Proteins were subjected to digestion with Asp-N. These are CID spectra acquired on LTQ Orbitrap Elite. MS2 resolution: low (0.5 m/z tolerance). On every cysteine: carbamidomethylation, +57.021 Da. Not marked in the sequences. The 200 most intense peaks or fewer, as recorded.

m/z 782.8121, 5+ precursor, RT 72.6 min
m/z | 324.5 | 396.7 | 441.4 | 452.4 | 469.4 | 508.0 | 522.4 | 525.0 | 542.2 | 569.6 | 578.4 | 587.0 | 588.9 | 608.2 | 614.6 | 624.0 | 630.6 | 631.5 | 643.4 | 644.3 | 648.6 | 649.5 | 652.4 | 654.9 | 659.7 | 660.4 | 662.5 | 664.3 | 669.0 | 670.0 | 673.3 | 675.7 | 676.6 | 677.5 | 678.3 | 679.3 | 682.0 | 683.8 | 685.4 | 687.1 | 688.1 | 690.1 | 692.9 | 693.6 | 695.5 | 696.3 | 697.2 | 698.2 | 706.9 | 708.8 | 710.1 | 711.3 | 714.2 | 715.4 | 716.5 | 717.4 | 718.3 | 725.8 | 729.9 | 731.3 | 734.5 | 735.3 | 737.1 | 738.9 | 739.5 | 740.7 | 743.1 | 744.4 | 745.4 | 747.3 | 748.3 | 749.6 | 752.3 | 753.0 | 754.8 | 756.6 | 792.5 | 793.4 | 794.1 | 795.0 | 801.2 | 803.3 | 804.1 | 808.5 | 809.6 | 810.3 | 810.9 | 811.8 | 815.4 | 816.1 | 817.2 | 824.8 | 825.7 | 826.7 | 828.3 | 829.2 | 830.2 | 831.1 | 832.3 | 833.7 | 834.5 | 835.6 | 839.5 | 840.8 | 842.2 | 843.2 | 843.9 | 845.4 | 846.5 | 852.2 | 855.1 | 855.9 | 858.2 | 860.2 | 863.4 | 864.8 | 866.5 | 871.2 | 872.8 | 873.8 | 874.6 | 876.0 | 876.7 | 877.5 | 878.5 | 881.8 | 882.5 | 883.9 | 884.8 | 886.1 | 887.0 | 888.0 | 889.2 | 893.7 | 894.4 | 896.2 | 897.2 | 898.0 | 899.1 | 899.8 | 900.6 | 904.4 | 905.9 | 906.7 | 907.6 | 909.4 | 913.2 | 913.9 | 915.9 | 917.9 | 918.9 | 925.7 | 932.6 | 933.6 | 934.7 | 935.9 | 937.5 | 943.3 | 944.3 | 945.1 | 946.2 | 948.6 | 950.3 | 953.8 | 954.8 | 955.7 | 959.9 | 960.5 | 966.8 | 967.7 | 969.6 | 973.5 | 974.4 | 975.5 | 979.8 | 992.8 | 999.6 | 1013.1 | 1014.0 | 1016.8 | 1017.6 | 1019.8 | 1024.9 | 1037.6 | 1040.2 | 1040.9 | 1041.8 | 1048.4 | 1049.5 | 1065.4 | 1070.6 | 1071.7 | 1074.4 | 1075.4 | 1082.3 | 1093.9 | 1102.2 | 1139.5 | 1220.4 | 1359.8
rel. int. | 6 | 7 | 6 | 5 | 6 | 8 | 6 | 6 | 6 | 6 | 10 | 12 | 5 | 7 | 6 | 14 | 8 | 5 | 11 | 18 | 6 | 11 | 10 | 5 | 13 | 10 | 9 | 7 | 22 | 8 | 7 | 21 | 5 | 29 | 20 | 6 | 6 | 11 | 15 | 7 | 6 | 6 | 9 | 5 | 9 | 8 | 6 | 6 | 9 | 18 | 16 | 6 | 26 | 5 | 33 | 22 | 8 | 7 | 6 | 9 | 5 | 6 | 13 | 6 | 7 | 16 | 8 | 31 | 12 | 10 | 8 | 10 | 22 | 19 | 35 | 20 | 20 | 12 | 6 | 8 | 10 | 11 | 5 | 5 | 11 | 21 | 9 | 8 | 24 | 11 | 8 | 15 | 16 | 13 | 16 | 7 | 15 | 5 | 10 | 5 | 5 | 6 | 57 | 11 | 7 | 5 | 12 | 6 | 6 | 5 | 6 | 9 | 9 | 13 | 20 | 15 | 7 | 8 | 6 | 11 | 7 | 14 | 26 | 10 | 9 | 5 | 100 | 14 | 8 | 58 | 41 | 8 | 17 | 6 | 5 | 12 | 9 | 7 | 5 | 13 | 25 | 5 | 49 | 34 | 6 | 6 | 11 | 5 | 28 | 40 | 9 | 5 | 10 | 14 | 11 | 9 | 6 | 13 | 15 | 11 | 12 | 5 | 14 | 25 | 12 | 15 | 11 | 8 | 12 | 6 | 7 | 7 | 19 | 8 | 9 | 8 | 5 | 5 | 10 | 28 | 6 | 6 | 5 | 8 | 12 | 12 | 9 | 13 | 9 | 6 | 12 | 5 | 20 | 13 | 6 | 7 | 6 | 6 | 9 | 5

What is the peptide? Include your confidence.
DKSKATRKVSALMSPGLPHAAPSLAEAFGQAPENKAHP
Confidence: confident

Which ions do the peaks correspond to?
y4 at 452.4; b9^2 at 508.0; b11^2 at 587.0; y6 at 695.5; b21^3 at 716.5; y7 at 792.5; y7 M+1 at 793.4; b15^2 at 801.2; b25^3 at 839.5; y8 at 863.4; b26^3 or y17^2 at 882.5; b17^2 at 886.1; b27^3 at 905.9; y19^2 at 953.8; y10 at 1048.4; y10 M+1 at 1049.5; y21^2 at 1070.6; b21^2 at 1074.4

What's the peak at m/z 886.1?
The peak at m/z 886.1 belongs to b17^2, i.e. the first 17 residues (DKSKATRKVSALMSPGL), charge 2+.

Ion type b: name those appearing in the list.
b9, b11, b15, b17, b21, b25 and b27.